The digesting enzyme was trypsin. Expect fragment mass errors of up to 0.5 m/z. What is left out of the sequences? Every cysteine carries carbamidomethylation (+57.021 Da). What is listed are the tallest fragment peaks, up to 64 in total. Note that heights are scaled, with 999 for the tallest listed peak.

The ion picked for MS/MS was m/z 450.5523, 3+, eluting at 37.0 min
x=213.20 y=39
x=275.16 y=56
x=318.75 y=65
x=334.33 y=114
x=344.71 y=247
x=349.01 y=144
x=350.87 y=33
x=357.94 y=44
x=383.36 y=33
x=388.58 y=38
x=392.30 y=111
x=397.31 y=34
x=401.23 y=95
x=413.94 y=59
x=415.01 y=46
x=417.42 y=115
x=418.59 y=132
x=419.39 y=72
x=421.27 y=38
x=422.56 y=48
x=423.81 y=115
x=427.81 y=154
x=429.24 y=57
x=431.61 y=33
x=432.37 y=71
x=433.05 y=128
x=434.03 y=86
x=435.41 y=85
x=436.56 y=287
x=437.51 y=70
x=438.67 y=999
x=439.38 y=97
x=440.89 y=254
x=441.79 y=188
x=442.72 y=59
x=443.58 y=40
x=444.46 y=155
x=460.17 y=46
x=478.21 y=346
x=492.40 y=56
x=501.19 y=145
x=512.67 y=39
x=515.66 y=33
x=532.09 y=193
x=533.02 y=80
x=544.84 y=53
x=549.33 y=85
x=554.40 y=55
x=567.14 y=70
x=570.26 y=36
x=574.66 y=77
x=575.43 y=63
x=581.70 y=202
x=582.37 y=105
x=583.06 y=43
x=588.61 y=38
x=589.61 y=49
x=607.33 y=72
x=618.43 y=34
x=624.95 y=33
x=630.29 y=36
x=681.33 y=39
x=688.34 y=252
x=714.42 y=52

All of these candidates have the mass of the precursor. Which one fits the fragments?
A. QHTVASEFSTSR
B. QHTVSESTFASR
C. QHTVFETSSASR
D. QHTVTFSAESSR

Pick D, QHTVTFSAESSR. Per candidate, the matched b and y ions number 4 for A, 7 for B, 5 for C and 16 for D.

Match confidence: 99%
Annotated peaks: 392.30 is y7^2+ or b7-18^2+, 401.23 is b7^2+, 427.81 is b8-18^2+, 436.56 is b8^2+, 478.21 is y4, 501.19 is b9^2+, 549.33 is y5, 567.14 is b5, 714.42 is b6